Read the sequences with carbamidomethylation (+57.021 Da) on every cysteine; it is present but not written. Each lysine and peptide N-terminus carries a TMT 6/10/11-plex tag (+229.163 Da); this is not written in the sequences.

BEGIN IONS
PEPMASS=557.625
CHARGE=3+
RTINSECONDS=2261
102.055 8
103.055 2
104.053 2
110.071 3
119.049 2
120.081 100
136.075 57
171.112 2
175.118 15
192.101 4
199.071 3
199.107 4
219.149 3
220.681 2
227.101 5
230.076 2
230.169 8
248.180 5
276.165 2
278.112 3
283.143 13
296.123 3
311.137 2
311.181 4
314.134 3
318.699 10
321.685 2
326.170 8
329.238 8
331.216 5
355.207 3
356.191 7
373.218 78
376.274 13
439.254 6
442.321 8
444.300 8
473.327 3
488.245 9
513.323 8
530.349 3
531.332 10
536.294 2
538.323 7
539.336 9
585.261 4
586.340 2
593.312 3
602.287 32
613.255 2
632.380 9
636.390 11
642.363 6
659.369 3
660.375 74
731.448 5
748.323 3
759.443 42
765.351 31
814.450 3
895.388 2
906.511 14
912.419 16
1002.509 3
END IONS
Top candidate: TLSEVFYNDPTR
Conf.: 99%
Also possible: none found
Mods: only the fixed ones
Formula: C72[13C]4H116N17[15N]O24
Monoisotopic mass: 1669.8514 Da
Labelled peaks: {"102.055": "E immonium", "120.081": "F immonium", "136.075": "Y immonium", "171.112": "int(PT-CO)", "175.118": "y1", "199.107": "int(PT)", "230.076": "int(ND)", "230.169": "whole tag", "276.165": "y2", "278.112": "int(YN)", "283.143": "int(FY-CO)", "296.123": "int(DPT-H2O)", "311.137": "int(FY)", "314.134": "int(DPT)", "331.216": "b1", "355.207": "y3-H2O", "356.191": "y3-NH3", "373.218": "y3", "444.300": "b2", "488.245": "y4", "513.323": "b3-H2O", "531.332": "b3", "585.261": "y5-NH3", "602.287": "y5", "632.380": "a4", "642.363": "b4-H2O", "660.375": "b4", "731.448": "a5", "748.323": "y6-NH3", "759.443": "b5", "765.351": "y6", "895.388": "y7-NH3", "906.511": "b6", "912.419": "y7"}

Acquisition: The sample analysed here came from Oceanidesulfovibrio marinus. Sample conditions: run type: fraction series; strain: CS1; material: cells. Proteolysis was carried out with trypsin. The mass spectrometer used was Q Exactive Plus, with HCD as the fragmentation method.